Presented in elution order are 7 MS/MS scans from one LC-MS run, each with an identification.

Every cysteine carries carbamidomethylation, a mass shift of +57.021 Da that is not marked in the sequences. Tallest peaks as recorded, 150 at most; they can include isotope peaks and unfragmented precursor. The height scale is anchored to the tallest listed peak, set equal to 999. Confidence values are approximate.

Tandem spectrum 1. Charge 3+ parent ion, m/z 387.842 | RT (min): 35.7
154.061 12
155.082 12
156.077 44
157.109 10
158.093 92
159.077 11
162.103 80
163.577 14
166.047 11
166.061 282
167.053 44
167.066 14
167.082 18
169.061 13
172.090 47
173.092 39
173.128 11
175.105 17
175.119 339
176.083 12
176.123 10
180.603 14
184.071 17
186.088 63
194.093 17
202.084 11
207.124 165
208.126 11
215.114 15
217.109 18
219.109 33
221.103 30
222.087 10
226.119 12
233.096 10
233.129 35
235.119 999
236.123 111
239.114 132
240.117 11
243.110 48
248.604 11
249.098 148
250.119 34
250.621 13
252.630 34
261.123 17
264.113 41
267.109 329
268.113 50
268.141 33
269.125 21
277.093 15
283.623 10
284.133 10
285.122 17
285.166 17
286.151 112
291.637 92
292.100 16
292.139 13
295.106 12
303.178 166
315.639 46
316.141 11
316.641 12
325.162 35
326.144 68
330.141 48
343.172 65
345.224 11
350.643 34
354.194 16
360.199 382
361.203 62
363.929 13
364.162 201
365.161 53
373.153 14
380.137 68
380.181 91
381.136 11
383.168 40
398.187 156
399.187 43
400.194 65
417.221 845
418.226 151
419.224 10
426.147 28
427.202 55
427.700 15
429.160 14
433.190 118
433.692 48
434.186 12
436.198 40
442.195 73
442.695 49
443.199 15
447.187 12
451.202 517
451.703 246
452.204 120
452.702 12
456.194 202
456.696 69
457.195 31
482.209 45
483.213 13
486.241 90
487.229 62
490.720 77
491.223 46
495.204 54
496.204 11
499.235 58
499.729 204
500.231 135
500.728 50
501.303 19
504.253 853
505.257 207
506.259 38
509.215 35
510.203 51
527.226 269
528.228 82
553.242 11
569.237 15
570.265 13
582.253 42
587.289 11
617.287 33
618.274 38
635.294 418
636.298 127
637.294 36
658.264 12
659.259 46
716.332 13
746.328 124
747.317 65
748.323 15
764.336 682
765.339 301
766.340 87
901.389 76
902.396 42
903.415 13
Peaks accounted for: 157.109 y1-H2O | 158.093 y1-NH3 | 172.090 y3-NH3^2 | 175.119 y1 | 176.123 y1+i | 180.603 y3^2 | 184.071 int SGG-H2O | 186.088 int GQ | 202.084 int SGG | 207.124 int PH-CO | 208.126 int PH-CO+i | 233.129 a2 | 235.119 int PH | 236.123 int PH+i | 239.114 int HE-CO | 240.117 int HE-CO+i | 243.110 b2-H2O | 249.098 int HE-H2O | 252.630 y5^2 | 261.123 b2 | 264.113 b4^2 | 267.109 int HE | 268.113 int HE+i | 285.166 y2-H2O | 286.151 y2-NH3 | 303.178 y2 | 330.141 int SGGQ | 343.172 y3-NH3 | 360.199 y3 | 361.203 y3+i | 364.162 int PHE | 373.153 b6^2 | 398.187 b3 | 399.187 b3+i | 400.194 y4-NH3 | 417.221 y4 | 418.226 y4+i | 442.195 y8-H2O^2 | 442.695 y8-H2O^2+i | 443.199 y8-H2O^2+2i | 451.202 y8^2 | 451.703 y8^2+i | 452.204 y8^2+2i | 452.702 y8^2+3i | 486.241 y5-H2O | 487.229 y5-NH3 | 490.720 y9-H2O^2 | 491.223 y9-H2O^2+i | 495.204 int PHEM | 496.204 int PHEM+i | 499.729 y9^2 | 500.231 y9^2+i | 500.728 y9^2+2i | 504.253 y5 | 505.257 y5+i | 506.259 y5+2i | 509.215 b4-H2O | 527.226 b4 | 528.228 b4+i | 617.287 y6-H2O | 635.294 y6 | 636.298 y6+i | 658.264 b5 | 746.328 y7-H2O | 764.336 y7 | 765.339 y7+i | 766.340 y7+2i | 901.389 y8 | 902.396 y8+i
Call: YPHEMSGGQR
Chance of being right: 99%
Modified residues: none

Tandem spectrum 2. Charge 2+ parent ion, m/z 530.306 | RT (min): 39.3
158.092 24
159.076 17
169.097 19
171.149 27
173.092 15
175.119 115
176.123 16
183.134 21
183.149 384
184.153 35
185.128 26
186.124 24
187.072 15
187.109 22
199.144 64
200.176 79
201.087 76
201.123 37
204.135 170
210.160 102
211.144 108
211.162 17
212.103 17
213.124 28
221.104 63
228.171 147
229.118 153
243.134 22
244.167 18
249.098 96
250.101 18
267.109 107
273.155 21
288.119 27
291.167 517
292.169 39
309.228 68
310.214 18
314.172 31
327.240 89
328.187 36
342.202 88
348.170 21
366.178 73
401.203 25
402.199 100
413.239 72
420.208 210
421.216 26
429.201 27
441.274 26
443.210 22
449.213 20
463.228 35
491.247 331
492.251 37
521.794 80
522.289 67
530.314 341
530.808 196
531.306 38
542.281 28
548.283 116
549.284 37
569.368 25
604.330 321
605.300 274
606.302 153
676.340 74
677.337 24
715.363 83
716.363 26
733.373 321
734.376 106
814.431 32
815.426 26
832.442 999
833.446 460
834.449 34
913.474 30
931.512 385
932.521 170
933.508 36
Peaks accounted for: 171.149 int VV-CO | 173.092 int AE-CO | 185.128 int LA | 186.124 y2-H2O | 187.109 y2-NH3 | 199.144 int VV | 200.176 a2 | 201.087 int AE | 201.123 int VE-CO | 204.135 y2 | 210.160 b2-H2O | 211.144 b2-NH3 | 211.162 b2-H2O+i | 228.171 b2 | 229.118 int VE | 243.134 int EL | 273.155 y3-H2O | 288.119 int AES | 291.167 y3 | 292.169 y3+i | 309.228 b3-H2O | 310.214 b3-NH3 | 314.172 int ELA | 327.240 b3 | 328.187 int VVE | 342.202 int VEL | 401.203 int LAES | 402.199 y4-H2O | 413.239 int VELA | 420.208 y4 | 441.274 int VVEL | 491.247 y5 | 492.251 y5+i | 521.794 prec-NH3^2 | 569.368 b5 | 604.330 y6 | 715.363 y7-H2O | 716.363 y7-H2O+i | 733.373 y7 | 734.376 y7+i | 814.431 y8-H2O | 832.442 y8 | 833.446 y8+i | 834.449 y8+2i | 931.512 y9 | 932.521 y9+i
Call: KVVELAESGK
Chance of being right: 99%
Modified residues: none
Another precursor seems to contribute: EHVTVNAGTAGGGGTTR (3+), giving 175.119 y1 | 267.109 b2 | 366.178 b3 | 548.283 y6 | 605.300 y7 | 676.340 y8

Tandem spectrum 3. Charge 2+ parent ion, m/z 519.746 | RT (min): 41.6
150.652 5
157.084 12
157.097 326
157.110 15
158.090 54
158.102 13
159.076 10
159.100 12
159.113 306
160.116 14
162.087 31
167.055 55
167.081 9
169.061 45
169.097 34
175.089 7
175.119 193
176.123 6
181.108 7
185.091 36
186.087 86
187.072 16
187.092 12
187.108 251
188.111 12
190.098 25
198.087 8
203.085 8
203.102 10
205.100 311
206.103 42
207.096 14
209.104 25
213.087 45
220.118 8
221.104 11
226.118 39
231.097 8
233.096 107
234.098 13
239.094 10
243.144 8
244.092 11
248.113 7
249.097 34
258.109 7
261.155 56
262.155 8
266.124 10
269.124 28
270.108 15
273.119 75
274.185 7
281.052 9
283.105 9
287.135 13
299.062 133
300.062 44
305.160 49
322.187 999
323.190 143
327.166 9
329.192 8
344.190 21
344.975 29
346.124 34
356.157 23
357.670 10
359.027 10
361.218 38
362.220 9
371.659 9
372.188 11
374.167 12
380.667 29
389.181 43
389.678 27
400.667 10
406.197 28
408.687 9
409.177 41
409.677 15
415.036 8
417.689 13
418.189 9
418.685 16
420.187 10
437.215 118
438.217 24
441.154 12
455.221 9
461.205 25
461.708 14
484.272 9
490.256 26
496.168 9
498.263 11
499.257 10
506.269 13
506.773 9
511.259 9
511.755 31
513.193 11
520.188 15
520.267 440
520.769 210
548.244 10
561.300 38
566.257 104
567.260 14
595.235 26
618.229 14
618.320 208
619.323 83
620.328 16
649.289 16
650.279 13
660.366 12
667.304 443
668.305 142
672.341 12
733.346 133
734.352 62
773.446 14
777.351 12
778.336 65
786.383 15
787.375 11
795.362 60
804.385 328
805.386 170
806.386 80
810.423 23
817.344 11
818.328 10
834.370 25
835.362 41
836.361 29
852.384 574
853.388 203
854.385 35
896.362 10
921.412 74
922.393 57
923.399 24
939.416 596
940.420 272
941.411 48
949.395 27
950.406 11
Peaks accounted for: 157.110 y1-H2O | 158.090 y1-NH3 | 159.113 a2 | 160.116 a2+i | 169.097 b2-H2O | 175.119 y1 | 176.123 y1+i | 186.087 int GQ | 187.092 int GQ+i | 187.108 b2 | 188.111 b2+i | 203.102 int TE-CO | 213.087 int TE-H2O | 226.118 b3-H2O | 231.097 int TE | 269.124 int GQT-H2O | 273.119 int SGQ | 287.135 int GQT | 305.160 y2-NH3 | 322.187 y2 | 323.190 y2+i | 344.190 a4 | 346.124 int TED | 372.188 b4 | 374.167 int SGQT | 389.181 y6-H2O^2 | 389.678 y6-H2O^2+i | 417.689 y7-H2O^2 | 418.189 y7-H2O^2+i | 420.187 y3-NH3 | 437.215 y3 | 438.217 y3+i | 455.221 b5-H2O | 461.205 y8-H2O^2 | 461.708 y8-H2O^2+i | 548.244 y4-H2O | 566.257 y4 | 567.260 y4+i | 649.289 y5-H2O | 650.279 y5-NH3 | 667.304 y5 | 668.305 y5+i | 777.351 y6-H2O | 778.336 y6-NH3 | 795.362 y6 | 834.370 y7-H2O | 835.362 y7-NH3 | 836.361 y7-NH3+i | 852.384 y7 | 853.388 y7+i | 854.385 y7+2i | 921.412 y8-H2O | 922.393 y8-NH3 | 923.399 y8-NH3+i | 939.416 y8 | 940.420 y8+i
Call: VSGQTEDFR
Chance of being right: 99%
Modified residues: none
Another precursor seems to contribute: TMADGAESVR (2+), giving 233.096 b2 | 274.185 y2 | 361.218 y3 | 561.300 y5 | 618.320 y6 | 733.346 y7 | 804.385 y8

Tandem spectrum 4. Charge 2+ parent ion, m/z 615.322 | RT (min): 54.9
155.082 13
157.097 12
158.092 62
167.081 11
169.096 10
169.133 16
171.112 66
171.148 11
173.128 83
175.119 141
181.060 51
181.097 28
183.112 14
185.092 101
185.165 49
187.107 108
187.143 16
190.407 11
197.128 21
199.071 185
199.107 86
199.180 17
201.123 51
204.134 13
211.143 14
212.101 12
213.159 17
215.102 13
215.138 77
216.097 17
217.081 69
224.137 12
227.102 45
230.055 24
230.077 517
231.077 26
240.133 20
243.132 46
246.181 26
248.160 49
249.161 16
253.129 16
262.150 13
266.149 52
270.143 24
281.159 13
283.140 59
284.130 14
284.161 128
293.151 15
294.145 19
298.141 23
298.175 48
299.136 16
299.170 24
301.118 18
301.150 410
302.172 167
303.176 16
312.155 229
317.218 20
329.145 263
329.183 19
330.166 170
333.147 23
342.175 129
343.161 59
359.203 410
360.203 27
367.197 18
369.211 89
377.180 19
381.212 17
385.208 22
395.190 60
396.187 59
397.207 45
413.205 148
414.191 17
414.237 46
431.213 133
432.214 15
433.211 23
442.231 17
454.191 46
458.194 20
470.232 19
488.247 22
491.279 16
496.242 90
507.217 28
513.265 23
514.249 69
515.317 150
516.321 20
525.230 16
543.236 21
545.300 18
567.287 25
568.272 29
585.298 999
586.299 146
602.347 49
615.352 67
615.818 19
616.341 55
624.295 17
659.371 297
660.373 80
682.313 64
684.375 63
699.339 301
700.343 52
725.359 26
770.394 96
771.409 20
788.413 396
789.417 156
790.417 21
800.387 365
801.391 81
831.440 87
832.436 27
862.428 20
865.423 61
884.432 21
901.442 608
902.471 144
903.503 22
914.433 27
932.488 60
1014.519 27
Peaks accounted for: 230.077 b3 | 231.077 b3+i | 246.181 y2 | 301.150 a4 | 317.218 y3 | 329.145 b4 | 442.231 b5 | 515.317 y5 | 516.321 y5+i | 602.347 y6 | 659.371 y7 | 660.373 y7+i | 788.413 y8 | 789.417 y8+i | 790.417 y8+2i
Call: GGDVIEGSPTAVK
Chance of being right: 99%
Modified residues: none

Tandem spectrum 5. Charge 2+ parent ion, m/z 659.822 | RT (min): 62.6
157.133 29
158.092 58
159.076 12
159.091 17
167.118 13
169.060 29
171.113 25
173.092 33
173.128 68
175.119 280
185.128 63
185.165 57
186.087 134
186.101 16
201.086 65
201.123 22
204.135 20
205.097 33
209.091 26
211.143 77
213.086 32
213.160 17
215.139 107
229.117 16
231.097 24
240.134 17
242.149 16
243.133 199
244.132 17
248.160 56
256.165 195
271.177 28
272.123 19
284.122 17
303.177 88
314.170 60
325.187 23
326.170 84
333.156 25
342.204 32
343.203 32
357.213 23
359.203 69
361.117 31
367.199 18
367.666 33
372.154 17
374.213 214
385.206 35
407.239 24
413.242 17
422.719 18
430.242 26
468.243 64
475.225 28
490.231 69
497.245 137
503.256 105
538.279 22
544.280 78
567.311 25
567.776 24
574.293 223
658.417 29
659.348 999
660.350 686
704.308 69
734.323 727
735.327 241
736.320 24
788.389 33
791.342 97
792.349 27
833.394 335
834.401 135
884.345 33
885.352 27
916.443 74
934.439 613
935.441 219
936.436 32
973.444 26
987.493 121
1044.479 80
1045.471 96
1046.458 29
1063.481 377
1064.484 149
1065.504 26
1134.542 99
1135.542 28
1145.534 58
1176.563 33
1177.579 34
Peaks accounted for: 157.133 int AL-CO | 158.092 y1-NH3 | 173.092 int AE-CO | 173.128 int TV-CO | 175.119 y1 | 185.128 int AL | 201.086 int AE | 201.123 int TV | 213.086 int ET-H2O | 215.139 int LE-CO | 231.097 int ET | 243.133 int LE | 256.165 b3 | 272.123 int AEA | 303.177 y3 | 314.170 int ALE | 357.213 a4 | 361.117 int CAE | 367.199 b4-H2O | 367.666 y7^2 | 374.213 y4 | 385.206 b4 | 468.243 b5-H2O | 503.256 y5 | 567.311 b6-H2O | 574.293 y6 | 734.323 y7 | 735.327 y7+i | 833.394 y8 | 834.401 y8+i | 934.439 y9 | 935.441 y9+i | 936.436 y9+2i | 1045.471 y10-H2O | 1046.458 y10-NH3 | 1063.481 y10 | 1064.484 y10+i | 1176.563 y11
Call: AALETVCAEAGAR
Chance of being right: 99%
Modified residues: only the fixed ones

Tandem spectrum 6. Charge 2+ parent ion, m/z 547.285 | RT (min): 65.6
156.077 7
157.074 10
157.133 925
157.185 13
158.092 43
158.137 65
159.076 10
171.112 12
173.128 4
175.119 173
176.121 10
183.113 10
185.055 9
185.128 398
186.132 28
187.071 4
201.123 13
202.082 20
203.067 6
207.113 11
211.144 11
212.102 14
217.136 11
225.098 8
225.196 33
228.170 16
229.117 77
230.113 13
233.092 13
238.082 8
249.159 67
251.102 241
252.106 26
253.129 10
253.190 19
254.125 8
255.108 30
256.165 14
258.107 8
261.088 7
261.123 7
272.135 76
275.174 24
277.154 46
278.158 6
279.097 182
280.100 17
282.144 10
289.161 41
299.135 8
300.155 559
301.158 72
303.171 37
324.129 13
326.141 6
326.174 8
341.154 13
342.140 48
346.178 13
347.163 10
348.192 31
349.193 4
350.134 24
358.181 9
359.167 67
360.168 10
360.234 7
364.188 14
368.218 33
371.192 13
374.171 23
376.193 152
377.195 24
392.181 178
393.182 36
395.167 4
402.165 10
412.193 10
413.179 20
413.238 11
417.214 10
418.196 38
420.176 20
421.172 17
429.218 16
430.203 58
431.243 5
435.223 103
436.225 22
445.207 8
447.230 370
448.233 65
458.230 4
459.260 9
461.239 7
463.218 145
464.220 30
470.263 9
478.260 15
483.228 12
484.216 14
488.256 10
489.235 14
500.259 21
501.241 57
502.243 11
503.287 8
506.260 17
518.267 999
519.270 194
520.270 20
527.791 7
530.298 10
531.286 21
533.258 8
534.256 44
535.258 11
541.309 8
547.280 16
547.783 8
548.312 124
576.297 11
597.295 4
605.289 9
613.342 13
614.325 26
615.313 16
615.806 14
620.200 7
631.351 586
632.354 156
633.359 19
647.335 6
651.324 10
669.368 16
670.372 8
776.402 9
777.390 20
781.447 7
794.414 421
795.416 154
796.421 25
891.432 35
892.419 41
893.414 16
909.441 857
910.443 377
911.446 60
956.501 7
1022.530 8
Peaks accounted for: 157.133 a2 | 158.092 y1-NH3 | 158.137 a2+i | 159.076 int AS | 175.119 y1 | 176.121 y1+i | 185.128 b2 | 186.132 b2+i | 201.123 int ID-CO | 202.082 int SN | 212.102 int AAS-H2O | 229.117 int ID | 230.113 int AAS | 249.159 int YL-CO | 251.102 int DY-CO | 252.106 int DY-CO+i | 256.165 int LAA | 272.135 y2-NH3 | 277.154 int YL | 278.158 int YL+i | 279.097 int DY | 280.100 int DY+i | 282.144 b3-H2O | 289.161 y2 | 300.155 b3 | 301.158 b3+i | 348.192 int YLA | 349.193 int YLA+i | 358.181 y3-H2O | 359.167 y3-NH3 | 360.168 y3-NH3+i | 376.193 y3 | 377.195 y3+i | 392.181 int IDY | 393.182 int IDY+i | 429.218 y4-H2O | 430.203 y4-NH3 | 435.223 a4 | 436.225 a4+i | 445.207 b4-H2O | 447.230 y4 | 448.233 y4+i | 463.218 b4 | 464.220 b4+i | 500.259 y5-H2O | 501.241 y5-NH3 | 502.243 y5-NH3+i | 518.267 y5 | 519.270 y5+i | 520.270 y5+2i | 576.297 b5 | 613.342 y6-H2O | 614.325 y6-NH3 | 631.351 y6 | 632.354 y6+i | 633.359 y6+2i | 647.335 b6 | 776.402 y7-H2O | 777.390 y7-NH3 | 794.414 y7 | 795.416 y7+i | 796.421 y7+2i | 891.432 y8-H2O | 892.419 y8-NH3 | 909.441 y8 | 910.443 y8+i | 911.446 y8+2i | 1022.530 y9
Call: AIDYLAASNR
Chance of being right: 99%
Modified residues: none

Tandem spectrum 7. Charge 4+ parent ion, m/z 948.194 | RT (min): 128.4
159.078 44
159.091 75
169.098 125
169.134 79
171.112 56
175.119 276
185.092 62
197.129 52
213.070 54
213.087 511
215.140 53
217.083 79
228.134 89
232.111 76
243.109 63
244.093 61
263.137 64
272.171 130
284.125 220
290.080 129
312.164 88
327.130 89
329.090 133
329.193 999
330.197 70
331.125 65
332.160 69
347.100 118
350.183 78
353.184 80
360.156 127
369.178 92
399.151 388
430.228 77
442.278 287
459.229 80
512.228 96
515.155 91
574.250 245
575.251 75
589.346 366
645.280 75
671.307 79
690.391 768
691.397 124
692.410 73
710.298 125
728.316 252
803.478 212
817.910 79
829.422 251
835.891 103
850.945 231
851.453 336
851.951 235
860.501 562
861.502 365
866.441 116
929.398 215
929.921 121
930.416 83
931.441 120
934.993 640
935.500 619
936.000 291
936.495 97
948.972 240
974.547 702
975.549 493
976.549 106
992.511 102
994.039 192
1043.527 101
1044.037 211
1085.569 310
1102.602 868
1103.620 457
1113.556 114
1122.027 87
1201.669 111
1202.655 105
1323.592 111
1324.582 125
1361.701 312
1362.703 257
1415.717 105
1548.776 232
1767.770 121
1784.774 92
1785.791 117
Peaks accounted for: 171.112 int GL | 175.119 y1 | 185.092 int PD-CO | 197.129 int IT-H2O | 213.087 int PD | 215.140 int IT | 217.083 int SE | 228.134 int VQ | 243.109 int QN | 244.093 int EN | 272.171 y2 | 290.080 b2 | 312.164 y3-NH3 | 327.130 int NPD | 329.090 b3-H2O | 329.193 y3 | 330.197 y3+i | 331.125 int SEN | 347.100 b3 | 360.156 int PDF | 442.278 y4 | 515.155 b5-H2O | 574.250 int PDFVD | 575.251 int PDFVD+i | 589.346 y5 | 671.307 b13^2 | 690.391 y6 | 691.397 y6+i | 803.478 y7 | 860.501 y8 | 861.502 y8+i | 974.547 y9 | 975.549 y9+i | 976.549 y9+2i | 1085.569 y10-NH3 | 1102.602 y10 | 1201.669 y11 | 1323.592 b13-H2O | 1361.701 y12 | 1362.703 y12+i | 1415.717 y13-NH3 | 1767.770 b17-NH3
Call: ECGADAIHPGYGLLSENPDFVDACVQNGITFIGPR
Chance of being right: 99%
Modified residues: only the fixed ones

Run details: Species listed for the study: Alteromonas macleodii and Ruegeria pomeroyi DSS-3. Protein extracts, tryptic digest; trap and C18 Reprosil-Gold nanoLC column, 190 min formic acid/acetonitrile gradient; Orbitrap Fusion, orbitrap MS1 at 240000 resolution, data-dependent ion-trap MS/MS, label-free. Recorded for this sample: strain: DSS-3; material: cells; medium: acetate. For digestion, trypsin was used. Analysis was carried out on Orbitrap Fusion.